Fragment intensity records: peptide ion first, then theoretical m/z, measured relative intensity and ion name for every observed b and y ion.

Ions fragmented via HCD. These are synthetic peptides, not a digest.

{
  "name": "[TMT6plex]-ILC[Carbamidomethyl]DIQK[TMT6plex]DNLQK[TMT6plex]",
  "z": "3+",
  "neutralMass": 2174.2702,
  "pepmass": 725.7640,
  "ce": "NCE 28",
  "mz_array": [343.254, 376.276, 456.338, 504.334, 602.377, 617.418, 665.402, 666.406, 722.948, 731.396, 779.937, 780.461, 836.479, 844.480, 846.488, 860.477, 900.508, 917.019],
  "intensity_array": [19, 11, 8, 8, 7, 5, 13, 9, 100, 23, 7, 7, 9, 3, 7, 11, 10, 35],
  "annotation": ["b(1)", "y(1)", "b(2)", "y(2)", "y(6) 2+", "y(3)", "b(7) 2+", "y(7) 2+", "y(8) 2+", "b(4)", "b(9) 2+", "y(9) 2+", "b(10) 2+", "b(5)", "y(5)", "y(10) 2+", "b(11) 2+", "y(11) 2+"]
}

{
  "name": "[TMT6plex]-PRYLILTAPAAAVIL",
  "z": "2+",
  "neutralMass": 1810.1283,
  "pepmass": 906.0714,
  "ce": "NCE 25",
  "mz_array": [245.186, 579.366, 627.892, 654.419, 663.411, 698.929, 725.456, 734.448, 783.982, 840.524, 872.556, 985.640, 1086.687, 1157.724, 1325.814, 1396.851, 1467.889, 1566.957],
  "intensity_array": [5, 6, 1, 4, 8, 25, 1, 89, 100, 39, 2, 2, 2, 10, 2, 2, 3, 3],
  "annotation": ["y(2)", "b(8) 2+", "b(9) 2+", "y(7)", "b(10) 2+", "b(11) 2+", "y(8)", "b(12) 2+", "b(13) 2+", "b(14) 2+", "b(5)", "b(6)", "b(7)", "b(8)", "b(10)", "b(11)", "b(12)", "b(13)"]
}

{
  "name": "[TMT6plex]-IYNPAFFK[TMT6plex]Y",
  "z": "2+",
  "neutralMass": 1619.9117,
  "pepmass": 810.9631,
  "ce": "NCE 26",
  "mz_array": [343.254, 501.287, 506.318, 539.339, 620.361, 686.407, 717.413, 720.426, 788.450, 833.476, 904.513, 935.519, 1001.566, 1082.587, 1115.609, 1278.672],
  "intensity_array": [58, 3, 35, 18, 86, 24, 5, 87, 25, 21, 7, 20, 100, 13, 39, 75],
  "annotation": ["b(1)", "y(6) 2+", "b(2)", "y(2)", "b(3)", "y(3)", "b(4)", "b(8) 2+", "b(5)", "y(4)", "y(5)", "b(6)", "y(6)", "b(7)", "y(7)", "y(8)"]
}

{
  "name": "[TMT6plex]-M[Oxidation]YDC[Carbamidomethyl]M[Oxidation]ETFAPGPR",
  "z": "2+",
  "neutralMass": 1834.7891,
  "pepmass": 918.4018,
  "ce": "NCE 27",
  "mz_array": [175.119, 272.172, 377.206, 426.246, 497.283, 540.269, 644.352, 655.296, 745.399, 1091.405, 1181.508, 1296.535, 1410.558, 1459.598],
  "intensity_array": [10, 9, 51, 73, 24, 14, 10, 100, 40, 11, 64, 11, 21, 18],
  "annotation": ["y(1)", "y(2)", "b(1)", "y(4)", "y(5)", "b(2)", "y(6)", "b(3)", "y(7)", "b(6)", "y(10)", "y(11)", "b(9)", "y(12)"]
}

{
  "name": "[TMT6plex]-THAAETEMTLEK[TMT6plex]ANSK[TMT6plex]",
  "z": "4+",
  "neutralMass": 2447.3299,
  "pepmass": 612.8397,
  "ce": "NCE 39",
  "mz_array": [234.642, 270.161, 305.679, 331.218, 370.200, 376.276, 420.724, 463.308, 468.277, 485.246, 503.326, 539.314, 550.766, 567.848, 577.351, 610.351, 624.390, 648.388, 674.914, 739.394, 740.434, 804.955, 855.479, 955.519, 969.484],
  "intensity_array": [62, 100, 85, 19, 88, 50, 46, 54, 85, 50, 35, 46, 8, 58, 15, 42, 54, 15, 85, 35, 62, 23, 23, 12, 12],
  "annotation": ["b(2) 2+", "b(3) 2+", "b(4) 2+", "b(1)", "b(5) 2+", "y(1)", "b(6) 2+", "y(2)", "b(2)", "b(7) 2+", "y(5) 2+", "b(3)", "b(8) 2+", "y(6) 2+", "y(3)", "b(4)", "y(7) 2+", "y(4)", "y(8) 2+", "b(5)", "y(9) 2+", "y(10) 2+", "y(11) 2+", "y(13) 2+", "b(7)"]
}

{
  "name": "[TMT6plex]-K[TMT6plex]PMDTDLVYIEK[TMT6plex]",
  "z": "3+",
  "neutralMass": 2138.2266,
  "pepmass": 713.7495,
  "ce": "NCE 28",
  "mz_array": [294.218, 309.705, 376.276, 391.237, 408.264, 465.778, 505.318, 516.302, 573.815, 587.428, 618.402, 630.357, 679.891, 761.423, 776.910, 781.466, 817.965, 880.534, 882.486, 993.618, 1146.623, 1209.693, 1259.707, 1358.775, 1552.813],
  "intensity_array": [7, 1, 20, 3, 2, 39, 39, 3, 67, 8, 33, 62, 100, 42, 2, 55, 12, 13, 6, 11, 2, 9, 3, 4, 1],
  "annotation": ["b(1) 2+", "y(3) 2+", "y(1)", "y(4) 2+", "b(3) 2+", "b(4) 2+", "y(2)", "b(5) 2+", "b(6) 2+", "b(1)", "y(3)", "b(7) 2+", "b(8) 2+", "b(9) 2+", "y(11) 2+", "y(4)", "b(10) 2+", "y(5)", "b(11) 2+", "y(6)", "b(6)", "y(8)", "b(7)", "b(8)", "y(11)"]
}

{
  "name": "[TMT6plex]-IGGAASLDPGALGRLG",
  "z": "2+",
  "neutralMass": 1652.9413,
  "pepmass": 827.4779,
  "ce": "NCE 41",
  "mz_array": [189.123, 343.254, 345.224, 400.276, 402.246, 457.297, 515.330, 528.334, 586.367, 599.371, 643.389, 686.403, 740.441, 799.488, 914.514, 1311.702],
  "intensity_array": [2, 12, 1, 5, 2, 6, 2, 9, 1, 8, 1, 8, 100, 3, 22, 2],
  "annotation": ["y(2)", "b(1)", "y(3)", "b(2)", "y(4)", "b(3)", "y(5)", "b(4)", "y(6)", "b(5)", "y(7)", "b(6)", "y(8)", "b(7)", "b(8)", "y(15)"]
}

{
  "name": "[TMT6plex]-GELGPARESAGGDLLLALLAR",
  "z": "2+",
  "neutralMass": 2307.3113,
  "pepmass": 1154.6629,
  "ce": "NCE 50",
  "mz_array": [175.119, 246.156, 287.192, 359.240, 416.234, 472.324, 529.318, 543.361, 586.340, 683.393, 713.860, 754.430, 770.402, 813.470, 826.944, 882.614, 910.531, 1426.712, 1539.797],
  "intensity_array": [40, 8, 27, 6, 75, 4, 28, 3, 44, 6, 100, 18, 10, 2, 4, 9, 2, 18, 2],
  "annotation": ["y(1)", "y(2)", "b(1)", "y(3)", "b(2)", "y(4)", "b(3)", "y(5)", "b(4)", "b(5)", "b(13) 2+", "b(6)", "b(14) 2+", "y(16) 2+", "b(15) 2+", "y(8)", "b(7)", "b(13)", "b(14)"]
}

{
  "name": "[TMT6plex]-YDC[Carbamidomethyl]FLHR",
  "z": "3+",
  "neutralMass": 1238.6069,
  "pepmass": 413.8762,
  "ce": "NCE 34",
  "mz_array": [156.593, 175.119, 213.135, 312.178, 393.234, 425.262, 508.260, 572.330, 668.291, 732.361, 815.360, 847.388],
  "intensity_array": [12, 62, 4, 58, 26, 56, 100, 17, 44, 3, 7, 3],
  "annotation": ["y(2) 2+", "y(1)", "y(3) 2+", "y(2)", "b(1)", "y(3)", "b(2)", "y(4)", "b(3)", "y(5)", "b(4)", "y(6)"]
}

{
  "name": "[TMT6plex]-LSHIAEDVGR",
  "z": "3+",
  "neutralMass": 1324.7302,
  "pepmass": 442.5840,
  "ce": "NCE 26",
  "mz_array": [175.119, 232.140, 284.176, 331.209, 340.718, 343.254, 376.237, 380.203, 430.286, 440.758, 446.236, 448.733, 498.272, 567.345, 575.278, 646.315, 680.429, 759.400],
  "intensity_array": [3, 2, 55, 22, 26, 2, 17, 4, 13, 8, 14, 2, 13, 92, 35, 100, 2, 13],
  "annotation": ["y(1)", "y(2)", "b(3) 2+", "y(3)", "b(4) 2+", "b(1)", "b(5) 2+", "y(7) 2+", "b(2)", "b(6) 2+", "y(4)", "y(8) 2+", "b(7) 2+", "b(3)", "y(5)", "y(6)", "b(4)", "y(7)"]
}

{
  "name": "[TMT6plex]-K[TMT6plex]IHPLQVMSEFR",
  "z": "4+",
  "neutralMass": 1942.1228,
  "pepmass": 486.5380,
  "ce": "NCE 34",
  "mz_array": [175.119, 279.862, 294.218, 312.213, 322.187, 349.908, 350.760, 392.594, 419.289, 425.616, 451.230, 467.816, 524.358, 538.262, 588.387, 637.921, 669.302, 768.371, 837.571, 896.429, 1009.514],
  "intensity_array": [4, 4, 2, 4, 12, 4, 8, 20, 100, 2, 3, 6, 23, 18, 18, 4, 17, 11, 1, 8, 1],
  "annotation": ["y(1)", "b(3) 3+", "b(1) 2+", "b(4) 3+", "y(2)", "b(5) 3+", "b(2) 2+", "b(6) 3+", "b(3) 2+", "b(7) 3+", "y(3)", "b(4) 2+", "b(5) 2+", "y(4)", "b(6) 2+", "b(7) 2+", "y(5)", "y(6)", "b(3)", "y(7)", "y(8)"]
}